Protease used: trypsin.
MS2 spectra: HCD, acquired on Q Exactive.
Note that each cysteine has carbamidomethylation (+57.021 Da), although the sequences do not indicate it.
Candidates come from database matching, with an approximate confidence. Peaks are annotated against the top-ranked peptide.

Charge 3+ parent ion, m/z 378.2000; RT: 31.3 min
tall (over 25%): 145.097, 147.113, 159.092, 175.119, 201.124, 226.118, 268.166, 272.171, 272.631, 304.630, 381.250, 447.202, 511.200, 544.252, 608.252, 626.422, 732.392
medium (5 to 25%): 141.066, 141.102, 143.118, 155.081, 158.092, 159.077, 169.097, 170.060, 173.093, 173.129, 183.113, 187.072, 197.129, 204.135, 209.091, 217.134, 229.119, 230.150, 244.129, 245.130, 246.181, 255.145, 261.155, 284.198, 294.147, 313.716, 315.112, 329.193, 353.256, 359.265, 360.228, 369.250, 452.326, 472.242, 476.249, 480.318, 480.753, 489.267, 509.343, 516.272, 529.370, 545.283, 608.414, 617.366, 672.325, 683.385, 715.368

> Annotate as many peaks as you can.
{"145.10": "a2", "147.11": "y1", "732.39": "y6", "244.13": "y2-NH3", "261.16": "y2", "173.09": "b2", "489.27": "y4", "617.37": "y5", "480.75": "y8++", "472.24": "y4-NH3", "516.27": "y9++", "155.08": "b2-H2O", "360.23": "y3", "715.37": "y6-NH3"}

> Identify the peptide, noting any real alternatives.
{"TADLDKEVNK": "very strong, 99%"}